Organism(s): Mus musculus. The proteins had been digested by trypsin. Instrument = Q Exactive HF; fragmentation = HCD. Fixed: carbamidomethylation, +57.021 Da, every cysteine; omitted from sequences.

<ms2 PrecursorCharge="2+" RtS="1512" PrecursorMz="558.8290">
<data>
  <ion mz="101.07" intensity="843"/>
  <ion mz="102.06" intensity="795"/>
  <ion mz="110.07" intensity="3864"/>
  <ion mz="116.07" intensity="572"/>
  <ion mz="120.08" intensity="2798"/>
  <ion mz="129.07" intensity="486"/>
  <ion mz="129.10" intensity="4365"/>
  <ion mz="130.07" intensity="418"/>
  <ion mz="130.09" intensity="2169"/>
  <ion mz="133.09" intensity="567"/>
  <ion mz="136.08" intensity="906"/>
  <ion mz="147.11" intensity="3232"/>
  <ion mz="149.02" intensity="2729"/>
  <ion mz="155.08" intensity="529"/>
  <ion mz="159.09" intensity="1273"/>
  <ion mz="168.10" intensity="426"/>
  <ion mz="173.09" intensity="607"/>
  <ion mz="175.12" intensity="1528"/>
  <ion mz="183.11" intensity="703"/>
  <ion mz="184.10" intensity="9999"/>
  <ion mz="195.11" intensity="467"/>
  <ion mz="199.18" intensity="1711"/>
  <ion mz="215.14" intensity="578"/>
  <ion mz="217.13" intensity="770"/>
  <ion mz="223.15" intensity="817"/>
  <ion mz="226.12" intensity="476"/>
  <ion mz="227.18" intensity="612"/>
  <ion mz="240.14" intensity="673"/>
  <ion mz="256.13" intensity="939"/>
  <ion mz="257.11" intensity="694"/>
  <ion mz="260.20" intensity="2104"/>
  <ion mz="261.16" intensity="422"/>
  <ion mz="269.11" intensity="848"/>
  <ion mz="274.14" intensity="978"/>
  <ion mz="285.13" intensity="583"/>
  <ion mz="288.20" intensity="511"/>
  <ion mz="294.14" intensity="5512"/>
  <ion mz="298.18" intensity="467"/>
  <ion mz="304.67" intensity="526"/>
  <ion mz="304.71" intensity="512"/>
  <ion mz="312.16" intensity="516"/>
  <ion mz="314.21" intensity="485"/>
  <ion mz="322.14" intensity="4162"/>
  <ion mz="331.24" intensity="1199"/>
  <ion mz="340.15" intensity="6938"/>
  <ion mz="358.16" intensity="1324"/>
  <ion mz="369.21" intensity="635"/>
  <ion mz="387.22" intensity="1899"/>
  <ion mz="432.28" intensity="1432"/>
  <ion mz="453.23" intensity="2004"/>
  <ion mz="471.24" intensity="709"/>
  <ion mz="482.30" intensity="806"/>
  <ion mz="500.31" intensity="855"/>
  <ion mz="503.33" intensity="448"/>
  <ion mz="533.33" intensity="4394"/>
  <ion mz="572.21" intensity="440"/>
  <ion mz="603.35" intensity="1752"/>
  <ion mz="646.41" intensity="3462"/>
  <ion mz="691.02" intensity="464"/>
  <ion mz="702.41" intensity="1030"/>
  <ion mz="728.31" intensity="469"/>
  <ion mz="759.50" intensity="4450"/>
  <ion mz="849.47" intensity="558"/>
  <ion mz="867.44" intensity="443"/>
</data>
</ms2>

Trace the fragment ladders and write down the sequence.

The neutral mass of the precursor (m/z 558.8290, 2+) is 1115.643 Da.

y ions in order from the C-terminus, measured from water plus a proton (19.018):
y1 147.11: +128.09 = K
y2 260.20: +113.09 = L/I
y3 331.24: +71.04 = A
y4 432.28: +101.04 = T
y5 533.33: +101.05 = T
y6 646.41: +113.08 = L/I
y7 759.50: +113.09 = L/I
Delta mass, final y ion to intact peptide (MH+): 357.15 = an unassigned stretch

b series read N-terminus first; origin at a proton (1.007):
b 358.16: +357.15 = an unassigned stretch
b 471.24: +113.08 = L/I

These singly charged ions give only part of the sequence: [gap 357.15]LLTTALK. Any L could be I.

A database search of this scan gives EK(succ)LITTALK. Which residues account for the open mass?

357.15 Da is EK(succ), whose residues add up to 357.154.
Calculated mass 1115.644 Da; observed 1115.643 Da.

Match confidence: 99%
Peak labels: 102.06 (a(1)) | 129.10 (y(1)-18) | 130.09 (y(1)-17) | 147.11 (y(1)) | 256.13 (internal TTA-18) | 260.20 (y(2)) | 274.14 (internal TTA) | 314.21 (y(3)-17) | 331.24 (y(3)) | 340.15 (b(2)-18) | 358.16 (b(2)) | 387.22 (internal ITTA) | 432.28 (y(4)) | 453.23 (b(3)-18) | 471.24 (b(3)) | 533.33 (y(5)) | 646.41 (y(6)) | 759.50 (y(7))